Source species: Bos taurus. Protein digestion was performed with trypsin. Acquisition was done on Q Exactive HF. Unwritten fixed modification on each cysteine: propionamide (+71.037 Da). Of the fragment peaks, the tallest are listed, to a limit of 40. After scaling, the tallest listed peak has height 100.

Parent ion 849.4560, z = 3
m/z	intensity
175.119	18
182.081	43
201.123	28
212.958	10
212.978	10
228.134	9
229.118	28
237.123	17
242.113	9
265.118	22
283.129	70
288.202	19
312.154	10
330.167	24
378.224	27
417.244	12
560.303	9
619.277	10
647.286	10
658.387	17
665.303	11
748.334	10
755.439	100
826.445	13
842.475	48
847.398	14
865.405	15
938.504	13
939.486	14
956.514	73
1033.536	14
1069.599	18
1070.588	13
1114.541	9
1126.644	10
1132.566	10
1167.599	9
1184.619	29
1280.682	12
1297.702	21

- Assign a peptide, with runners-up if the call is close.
  LDTMGFTVLATVLDLNSPGALELR, very strong

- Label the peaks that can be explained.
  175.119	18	y1
182.081	43	unknown
201.123	28	a2
212.958	10	unknown
212.978	10	unknown
228.134	9	internal LN
229.118	28	b2
237.123	17	unknown
242.113	9	internal SPG
265.118	22	unknown
283.129	70	unknown
288.202	19	y2
312.154	10	b3-H2O
330.167	24	b3
378.224	27	y7 2+
417.244	12	y3
560.303	9	unknown
619.277	10	unknown
647.286	10	b6-H2O
658.387	17	y6
665.303	11	b6
748.334	10	b7-H2O
755.439	100	y7
826.445	13	unknown
842.475	48	y8
847.398	14	b8-H2O
865.405	15	b8
938.504	13	y9-H2O
939.486	14	y9-NH3
956.514	73	y9
1033.536	14	unknown
1069.599	18	y10
1070.588	13	unknown
1114.541	9	unknown
1126.644	10	unknown
1132.566	10	b11-H2O
1167.599	9	y11-NH3
1184.619	29	y11
1280.682	12	y12-NH3
1297.702	21	y12

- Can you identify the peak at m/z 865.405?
  The ion observed at m/z 865.405 is b8. It represents the first 8 residues (LDTMGFTV), charge 1+.

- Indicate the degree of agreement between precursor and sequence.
  A theoretical m/z of 849.4560 puts the error at 0.0 ppm.

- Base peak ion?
  m/z: 755.439 | Ion: y7 | Description: the last 7 residues (PGALELR), charge 1+

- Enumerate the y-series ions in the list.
  y1, y2, y3, y6, y7, y8, y9, y10, y11 and y12.